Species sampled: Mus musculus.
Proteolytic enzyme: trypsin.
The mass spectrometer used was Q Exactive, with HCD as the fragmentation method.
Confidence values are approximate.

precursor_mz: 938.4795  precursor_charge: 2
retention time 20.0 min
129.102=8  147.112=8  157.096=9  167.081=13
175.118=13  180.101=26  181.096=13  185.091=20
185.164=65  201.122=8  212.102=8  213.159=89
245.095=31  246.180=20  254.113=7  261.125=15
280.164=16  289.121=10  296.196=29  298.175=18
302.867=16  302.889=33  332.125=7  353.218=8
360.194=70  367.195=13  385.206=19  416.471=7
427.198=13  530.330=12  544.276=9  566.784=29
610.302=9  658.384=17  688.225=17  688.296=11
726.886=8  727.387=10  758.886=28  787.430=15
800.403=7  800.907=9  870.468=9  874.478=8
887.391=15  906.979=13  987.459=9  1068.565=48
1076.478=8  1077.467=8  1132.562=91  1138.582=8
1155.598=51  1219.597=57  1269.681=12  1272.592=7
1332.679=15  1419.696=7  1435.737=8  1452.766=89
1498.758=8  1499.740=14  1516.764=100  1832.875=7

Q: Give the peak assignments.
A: 129.102 (y1-H2O), 147.112 (y1), 157.096 (internal-PS-CO), 167.081 (internal-PS-H2O), 185.091 (internal-PS), 185.164 (a2), 201.122 (internal-SL), 213.159 (b2), 245.095 (internal-M(ox)P), 246.180 (y2), 261.125 (internal-LM(ox)), 280.164 (internal-PSL-H2O), 296.196 (b3-CH4SO), 298.175 (internal-PSL), 332.125 (internal-M(ox)PS), 360.194 (b3), 385.206 (internal-PSLS), 530.330 (y5), 544.276 (b5), 566.784 (y10^2), 610.302 (y11^2), 658.384 (y6), 726.886 (y14-CH4SO^2), 727.387 (y14-CH4SO^2 13C), 758.886 (y14^2), 787.430 (y7), 870.468 (y8-CH4SO), 1068.565 (y10-CH4SO), 1132.562 (y10), 1155.598 (y11-CH4SO), 1219.597 (y11), 1332.679 (y12), 1419.696 (y13), 1452.766 (y14-CH4SO), 1498.758 (y14-H2O), 1499.740 (y14-NH3), 1516.764 (y14)

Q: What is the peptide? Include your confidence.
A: VLM(ox)PSLSPTM(ox)EQGNIVK
Probability correct: 99%

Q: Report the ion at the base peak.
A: Assignment for m/z 1516.764: y14, i.e. the last 14 residues (PSLSPTMEQGNIVK), charge 1+.

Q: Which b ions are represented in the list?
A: b2, b3 and b5.

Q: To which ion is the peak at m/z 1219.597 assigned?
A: That peak, m/z 1219.597, is y11: the last 11 residues (SPTMEQGNIVK), charge 1+.